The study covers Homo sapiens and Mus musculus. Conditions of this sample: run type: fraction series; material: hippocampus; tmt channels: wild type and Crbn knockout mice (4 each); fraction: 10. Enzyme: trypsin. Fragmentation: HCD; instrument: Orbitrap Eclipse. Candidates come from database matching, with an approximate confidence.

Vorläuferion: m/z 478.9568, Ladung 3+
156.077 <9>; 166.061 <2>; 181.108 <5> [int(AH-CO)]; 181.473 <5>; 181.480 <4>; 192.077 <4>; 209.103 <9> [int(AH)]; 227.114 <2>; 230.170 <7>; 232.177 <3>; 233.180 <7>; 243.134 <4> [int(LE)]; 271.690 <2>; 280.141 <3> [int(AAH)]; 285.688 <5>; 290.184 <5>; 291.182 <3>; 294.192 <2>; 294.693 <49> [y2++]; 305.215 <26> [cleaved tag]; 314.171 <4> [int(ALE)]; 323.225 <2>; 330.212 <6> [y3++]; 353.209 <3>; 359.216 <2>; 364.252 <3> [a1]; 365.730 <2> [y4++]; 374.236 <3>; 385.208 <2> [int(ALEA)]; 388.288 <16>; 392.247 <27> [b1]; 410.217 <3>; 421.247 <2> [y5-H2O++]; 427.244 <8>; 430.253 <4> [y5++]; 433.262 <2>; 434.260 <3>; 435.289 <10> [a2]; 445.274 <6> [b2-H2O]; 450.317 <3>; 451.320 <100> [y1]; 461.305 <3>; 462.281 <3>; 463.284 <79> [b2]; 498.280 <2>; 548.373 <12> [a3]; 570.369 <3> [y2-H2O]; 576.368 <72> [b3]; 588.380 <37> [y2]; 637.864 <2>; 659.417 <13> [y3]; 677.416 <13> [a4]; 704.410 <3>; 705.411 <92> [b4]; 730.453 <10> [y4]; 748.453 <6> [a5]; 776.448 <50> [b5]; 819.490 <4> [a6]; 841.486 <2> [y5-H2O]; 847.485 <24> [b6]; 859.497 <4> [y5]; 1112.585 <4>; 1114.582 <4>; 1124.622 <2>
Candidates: {"(+304.21)-SALEAAHK(+304.21)": "almost certain, 99%"}
Molecular formula: C51[13C]14H109N13[15N]4O18
Precursor error: -0.1 ppm
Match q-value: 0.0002
Source protein: Alcohol dehydrogenase class-3 (Adh5, P28474)
Location: 277-284
Observed mass: 1433.849 Da
Residues whose order the peaks leave open: none